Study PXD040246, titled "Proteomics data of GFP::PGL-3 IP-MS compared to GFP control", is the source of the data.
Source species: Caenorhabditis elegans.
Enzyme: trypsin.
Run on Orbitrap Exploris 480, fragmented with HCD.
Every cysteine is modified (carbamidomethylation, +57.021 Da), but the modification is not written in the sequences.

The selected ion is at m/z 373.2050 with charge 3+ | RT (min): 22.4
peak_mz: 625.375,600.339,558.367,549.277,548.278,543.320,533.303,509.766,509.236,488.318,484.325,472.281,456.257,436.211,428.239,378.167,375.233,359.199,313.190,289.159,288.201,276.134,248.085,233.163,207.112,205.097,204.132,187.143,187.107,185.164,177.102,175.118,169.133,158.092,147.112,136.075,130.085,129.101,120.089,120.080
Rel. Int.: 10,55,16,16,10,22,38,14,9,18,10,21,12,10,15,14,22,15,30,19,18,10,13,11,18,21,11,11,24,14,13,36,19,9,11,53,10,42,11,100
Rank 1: VYTEHLISR - confident, 98%
Modified residues: none; Precursor error: +0.4 ppm; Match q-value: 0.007; Protein: ATP-dependent helicase wrn-1 (wrn-1, Q19546); Observed mass: 1116.593 Da
Peak identities: y1 175.118; y3 375.233; y4 488.318; y5 625.375; y5²⁺ 313.190; y7²⁺ 428.239; y8²⁺ 509.766; y1-NH3 158.092; immonium Y 136.075